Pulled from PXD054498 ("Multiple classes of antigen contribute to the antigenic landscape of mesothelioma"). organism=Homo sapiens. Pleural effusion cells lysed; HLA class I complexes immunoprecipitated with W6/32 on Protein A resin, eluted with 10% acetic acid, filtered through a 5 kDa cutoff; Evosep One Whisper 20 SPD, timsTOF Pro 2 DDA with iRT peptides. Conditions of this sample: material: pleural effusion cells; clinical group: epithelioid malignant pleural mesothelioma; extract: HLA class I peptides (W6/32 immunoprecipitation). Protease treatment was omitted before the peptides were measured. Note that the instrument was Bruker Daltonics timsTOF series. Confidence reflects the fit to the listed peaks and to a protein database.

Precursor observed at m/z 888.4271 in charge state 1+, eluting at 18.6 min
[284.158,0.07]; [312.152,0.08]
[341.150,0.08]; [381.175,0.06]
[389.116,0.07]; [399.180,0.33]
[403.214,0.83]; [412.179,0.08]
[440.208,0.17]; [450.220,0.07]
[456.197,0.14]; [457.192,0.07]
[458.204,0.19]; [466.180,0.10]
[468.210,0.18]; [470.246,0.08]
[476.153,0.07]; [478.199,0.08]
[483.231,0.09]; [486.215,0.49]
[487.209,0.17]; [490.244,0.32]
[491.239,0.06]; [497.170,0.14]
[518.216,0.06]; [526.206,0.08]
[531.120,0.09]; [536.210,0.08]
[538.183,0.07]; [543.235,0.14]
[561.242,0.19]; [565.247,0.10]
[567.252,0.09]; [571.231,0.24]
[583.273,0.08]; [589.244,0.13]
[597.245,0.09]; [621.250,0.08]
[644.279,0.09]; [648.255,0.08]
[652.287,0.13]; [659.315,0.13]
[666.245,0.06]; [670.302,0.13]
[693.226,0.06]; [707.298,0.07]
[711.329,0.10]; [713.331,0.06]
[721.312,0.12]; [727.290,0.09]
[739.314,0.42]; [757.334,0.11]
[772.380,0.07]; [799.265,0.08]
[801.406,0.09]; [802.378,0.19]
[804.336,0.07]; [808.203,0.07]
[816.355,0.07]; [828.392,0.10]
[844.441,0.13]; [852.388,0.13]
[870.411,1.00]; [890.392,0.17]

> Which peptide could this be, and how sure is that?
SPVDSPSSL 99%

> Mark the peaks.
284.158: b3 | 312.152: PVD internal | 381.175: b4-H2O | 399.180: b4 | 403.214: y4 | 468.210: b5-H2O | 486.215: b5 | 490.244: y5 | 491.239: y5 13C | 565.247: b6-H2O | 583.273: b6 | 652.287: b7-H2O | 670.302: b7 | 739.314: b8-H2O | 757.334: b8 | 801.406: y8 | 870.411: prec-H2O

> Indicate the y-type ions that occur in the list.
y4, y5 and y8.

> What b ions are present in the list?
b3, b4, b5, b6, b7 and b8.